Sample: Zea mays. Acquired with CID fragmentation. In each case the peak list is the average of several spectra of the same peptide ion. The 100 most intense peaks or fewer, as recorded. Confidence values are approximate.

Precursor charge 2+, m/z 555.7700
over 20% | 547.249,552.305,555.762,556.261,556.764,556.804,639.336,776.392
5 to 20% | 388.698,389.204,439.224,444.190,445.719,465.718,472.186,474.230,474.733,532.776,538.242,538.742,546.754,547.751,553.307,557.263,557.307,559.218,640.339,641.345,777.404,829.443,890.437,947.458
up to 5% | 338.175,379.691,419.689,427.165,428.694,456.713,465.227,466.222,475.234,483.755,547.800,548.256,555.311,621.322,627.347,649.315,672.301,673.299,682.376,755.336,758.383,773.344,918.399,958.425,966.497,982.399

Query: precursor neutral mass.
Take the m/z, subtract 1.00728, multiply what remains by 2, and you get 1109.525 Da.

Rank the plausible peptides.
{"YGNHSLTYR": 0.99}

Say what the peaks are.
555.762	precursor^2
639.336	y5
556.261	precursor^2 iso1
547.249	precursor-NH3^2
556.764	precursor^2 iso2
776.392	y6
552.305	y4
640.339	y5 iso1
474.230	y8^2
444.190	a4
547.751	precursor-NH3^2 iso1
388.698	y6^2
439.224	y3
546.754	precursor-H2O^2
947.458	y8
777.404	y6 iso1
465.718	y8-NH3^2
890.437	y7
445.719	y7^2
559.218	b5
641.345	y5 iso2
472.186	b4
474.733	y8^2 iso1
389.204	y6^2 iso1
557.263	precursor^2 iso3
553.307	y4 iso1
548.256	precursor-NH3^2 iso2
475.234	y8^2 iso2
466.222	y8-NH3^2 iso1
672.301	b6
379.691	y6-H2O^2
621.322	y5-H2O
773.344	b7
465.227	y8-H2O^2
755.336	b7-H2O
338.175	y2
918.399	b8-H2O
758.383	y6-H2O
673.299	b6 iso1

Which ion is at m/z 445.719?
Assignment for m/z 445.719: y7^2, i.e. the last 7 residues (NHSLTYR), charge 2+.

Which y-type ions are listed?
y2, y3, y4, y5, y6, y7 and y8.

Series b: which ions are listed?
b4, b5, b6 and b7.